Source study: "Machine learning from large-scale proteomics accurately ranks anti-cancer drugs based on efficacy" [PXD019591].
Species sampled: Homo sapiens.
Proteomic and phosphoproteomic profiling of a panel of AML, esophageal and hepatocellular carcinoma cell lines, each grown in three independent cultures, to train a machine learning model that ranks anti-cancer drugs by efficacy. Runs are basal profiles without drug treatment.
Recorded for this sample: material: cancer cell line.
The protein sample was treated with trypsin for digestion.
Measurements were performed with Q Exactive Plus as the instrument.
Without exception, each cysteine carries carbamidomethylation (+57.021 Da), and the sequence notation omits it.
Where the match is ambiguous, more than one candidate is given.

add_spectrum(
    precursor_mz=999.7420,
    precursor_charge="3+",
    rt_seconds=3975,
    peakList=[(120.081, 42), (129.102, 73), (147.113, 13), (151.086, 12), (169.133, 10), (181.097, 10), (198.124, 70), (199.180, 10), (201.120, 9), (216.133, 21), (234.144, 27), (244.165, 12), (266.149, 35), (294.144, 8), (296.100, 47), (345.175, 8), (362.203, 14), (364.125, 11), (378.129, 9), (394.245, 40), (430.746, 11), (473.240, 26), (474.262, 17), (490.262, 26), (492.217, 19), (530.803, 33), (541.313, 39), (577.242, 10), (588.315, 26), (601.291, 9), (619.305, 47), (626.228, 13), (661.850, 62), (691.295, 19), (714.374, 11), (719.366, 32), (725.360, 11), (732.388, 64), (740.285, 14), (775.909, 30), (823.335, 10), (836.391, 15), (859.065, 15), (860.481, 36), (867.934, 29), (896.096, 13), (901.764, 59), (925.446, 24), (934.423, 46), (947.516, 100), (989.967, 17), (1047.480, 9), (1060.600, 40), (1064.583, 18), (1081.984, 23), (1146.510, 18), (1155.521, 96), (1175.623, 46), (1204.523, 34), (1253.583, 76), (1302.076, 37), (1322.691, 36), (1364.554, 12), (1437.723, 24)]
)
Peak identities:
y(1) +K 147.11
y(2) +S 234.14
y(3) +Q 362.20
y(4) +Q 490.26
y(5) +E 619.31
y(6) +L 732.39
y(7) +K 860.48
y(7)++ 430.75
y(8) +S 947.52
y(8)++ 474.26
y(9) +I 1060.60
y(9)++ 530.80
y(10) +D 1175.62
y(10)++ 588.32
y(11) +F 1322.69
y(11)++ 661.85
y(12) +D 1437.72
y(12)++ 719.37
y(13)++ +L 775.91
b(2) +KS[Phospho] 296.10
b(4) +PV 492.22
y(1)-H2O 129.10
y(2)-H2O 216.13
y(3)-NH3 345.18
y(4)-NH3 473.24
y(5)-H2O 601.29
y(6)-H2O 714.37
y(15)-H3PO4++ 867.93
y(16)-H3PO4++ 925.45
y(17)-H3PO4++ 989.97
y(18)-H3PO4++ 1047.48
y(20)-H3PO4++ 1204.52
b(2)-H3PO4 198.12
b(4)-H3PO4 394.25
b(5)-H3PO4 541.31
b(7)-H3PO4 823.34
int. S[Phospho]PV 364.13
int. DFD 378.13
F immonium 120.08
Best candidate: KS[Phospho]PVFS[Phospho]DEDS[Phospho]DLDFDISKLEQQSK
Match confidence: very strong
Modifications: phosphorylation on S2, phosphorylation on S6 and phosphorylation on S10
Formula: C119H188N29O55P3
Intensity explained: 67%
Backbone bonds with an ion: 15 of 23
Source protein: U3 small nucleolar ribonucleoprotein protein MPP10 (MPHOSPH10, O00566)
Residues: 162-185
Taxon: Homo sapiens
Residues whose order the peaks leave open: K1-S2, P3-V4, F5-D11